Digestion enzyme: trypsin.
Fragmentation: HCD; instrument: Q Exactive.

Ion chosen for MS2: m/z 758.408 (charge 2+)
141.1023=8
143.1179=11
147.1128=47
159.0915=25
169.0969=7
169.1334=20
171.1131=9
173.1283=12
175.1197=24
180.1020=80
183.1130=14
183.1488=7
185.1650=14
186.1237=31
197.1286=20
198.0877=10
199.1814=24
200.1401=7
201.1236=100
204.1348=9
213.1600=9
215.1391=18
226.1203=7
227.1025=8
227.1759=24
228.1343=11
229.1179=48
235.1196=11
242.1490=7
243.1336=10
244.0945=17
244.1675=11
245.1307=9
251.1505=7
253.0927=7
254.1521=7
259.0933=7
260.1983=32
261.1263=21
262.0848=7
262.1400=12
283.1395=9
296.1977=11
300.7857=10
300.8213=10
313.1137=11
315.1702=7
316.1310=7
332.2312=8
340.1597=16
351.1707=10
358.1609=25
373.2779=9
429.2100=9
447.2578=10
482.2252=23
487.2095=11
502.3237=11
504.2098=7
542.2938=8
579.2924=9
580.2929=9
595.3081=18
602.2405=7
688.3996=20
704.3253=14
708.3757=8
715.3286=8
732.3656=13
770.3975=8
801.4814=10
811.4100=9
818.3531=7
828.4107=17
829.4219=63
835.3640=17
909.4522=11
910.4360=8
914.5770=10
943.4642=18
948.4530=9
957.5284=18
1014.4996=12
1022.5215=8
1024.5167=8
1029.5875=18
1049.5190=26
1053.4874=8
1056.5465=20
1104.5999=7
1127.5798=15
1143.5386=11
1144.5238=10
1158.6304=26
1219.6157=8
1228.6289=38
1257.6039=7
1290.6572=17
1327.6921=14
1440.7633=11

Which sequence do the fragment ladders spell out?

The neutral mass of the precursor (m/z 758.408, 2+) is 1514.801 Da.

y fragments, read from the C-terminus, starting with one water and one proton (19.018):
y1 147.1128: +128.0950 = K
y2 260.1983: +113.0855 = L/I
y3 373.2779: +113.0796 = L/I
y4 502.3237: +129.0458 = E
y5 688.3996: +186.0759 = W
y6 801.4814: +113.0818 = L/I
y7 914.5770: +113.0956 = L/I
y8 1029.5875: +115.0105 = D
y9 1158.6304: +129.0429 = E
Intact peptide (MH+) less the final y ion: 357.18 = a gap, left open

b-ion ladder, read starting at the N-terminus, from a single proton (1.007):
b? 487.2095: +486.2022 = a gap, left open
b? 602.2405: +115.0310 = D
b? 715.3286: +113.0881 = L/I
b? 828.4107: +113.0821 = L/I
b? 1014.4996: +186.0889 = W
b? 1143.5386: +129.0390 = E
Gap from the last b ion to MH+ - H2O: 354.26 = a gap, left open

These steps get as far as [gap 357.18]EDLLWELLK, leaving the gaps open. Each L may be isoleucine.

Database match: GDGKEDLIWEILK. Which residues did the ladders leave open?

The gap of 357.18 is GDGK, calculated 357.165.
Whole peptide: calculated 1514.798 Da, measured 1514.801.

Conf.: 0.99
Fragment ions: 147.1128 [y1]; 260.1983 [y2]; 373.2779 [y3]; 502.3237 [y4]; 688.3996 [y5]; 801.4814 [y6]; 914.5770 [y7]; 1029.5875 [y8]; 1158.6304 [y9]; 487.2095 [b5]; 602.2405 [b6]; 715.3286 [b7]; 358.1609 [b7++]; 828.4107 [b8]; 1014.4996 [b9]; 1143.5386 [b10]; 1440.7633 [y12-H2O]; 340.1597 [b4-H2O]; 429.2100 [int. IWE]; 542.2938 [int. LIWE]; 159.0915 [immonium W]